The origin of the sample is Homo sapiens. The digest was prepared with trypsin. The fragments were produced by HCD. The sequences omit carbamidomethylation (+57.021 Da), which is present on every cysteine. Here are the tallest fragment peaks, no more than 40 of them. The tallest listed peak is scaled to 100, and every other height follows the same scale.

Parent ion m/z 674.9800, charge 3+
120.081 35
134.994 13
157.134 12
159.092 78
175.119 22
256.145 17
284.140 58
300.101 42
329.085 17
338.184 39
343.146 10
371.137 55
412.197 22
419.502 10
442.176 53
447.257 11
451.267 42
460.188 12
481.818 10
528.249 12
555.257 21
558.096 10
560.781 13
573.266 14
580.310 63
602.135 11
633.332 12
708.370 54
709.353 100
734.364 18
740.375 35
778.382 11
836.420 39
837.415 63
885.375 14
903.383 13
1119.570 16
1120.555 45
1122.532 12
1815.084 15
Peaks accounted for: 175.12 (y1 +R), 338.18 (y2 +Y), 451.27 (y3 +L), 580.31 (y4 +E), 709.35 (y5 +Q(deam)), 837.42 (y6 +Q), 1120.56 (y8 +PW), 560.78 (y8^2), 460.19 (b5), 573.27 (b6 +L), 903.38 (b9 +QSD), 300.10 (b3-18), 371.14 (b4-18), 442.18 (b5-18), 555.26 (b6-18), 885.38 (b9-18), 256.15 (int(PW-28)), 284.14 (int(PW)), 412.20 (int(PWQ)), 159.09 (imm(W))
Proposed peptide: EGMAALQSDPWQQ(deam)ELYR
Estimated probability: 50%
Lower-ranked matches: EGMAALQSDPWQ(deam)QELYR, probability 50%
Protein match: Very long-chain specific acyl-CoA dehydrogenase, mitochondrial (ACADVL, P49748)
Species: Homo sapiens
Measured neutral mass: 2021.918 Da